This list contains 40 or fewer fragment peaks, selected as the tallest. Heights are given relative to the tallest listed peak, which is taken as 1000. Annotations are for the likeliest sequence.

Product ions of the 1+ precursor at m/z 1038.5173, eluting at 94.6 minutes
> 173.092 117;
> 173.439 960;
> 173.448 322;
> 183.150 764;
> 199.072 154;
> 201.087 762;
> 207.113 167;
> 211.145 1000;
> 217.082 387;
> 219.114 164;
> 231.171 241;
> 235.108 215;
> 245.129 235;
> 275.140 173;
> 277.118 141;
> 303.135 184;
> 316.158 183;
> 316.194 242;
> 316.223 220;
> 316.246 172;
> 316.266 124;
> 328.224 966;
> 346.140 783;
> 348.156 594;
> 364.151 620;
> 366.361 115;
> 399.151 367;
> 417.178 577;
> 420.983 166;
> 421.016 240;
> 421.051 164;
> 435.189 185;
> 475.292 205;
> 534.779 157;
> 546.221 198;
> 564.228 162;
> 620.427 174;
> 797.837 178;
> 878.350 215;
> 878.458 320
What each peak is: y2 +LV = 231.171, y3 +P = 328.224, y4 +F = 475.292, b2 +AE = 201.087, b3 +F = 348.156, b4 +S = 435.189, b5 +E = 564.228, b4-H2O = 417.178, b5-H2O = 546.221, a2 = 173.092, EFS-H2O internal = 346.140, EFS internal = 364.151
Putative peptide: AEFSEFPLV (confidence 0.99)
Modifications: none
Elemental formula: C50H71N9O15
Monoisotopic mass: 1037.5070 Da
Backbone bonds with an ion: 6 of 8
Source protein: Zinc finger protein 148 (ZNF148, Q9UQR1)
Species: Homo sapiens
Neutral mass: 1037.510 Da
Residues whose order the peaks leave open: A1-E2, L8-V9

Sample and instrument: The sample was sourced from Homo sapiens. These peptides were analyzed without prior protease digestion. Recorded on Orbitrap Fusion.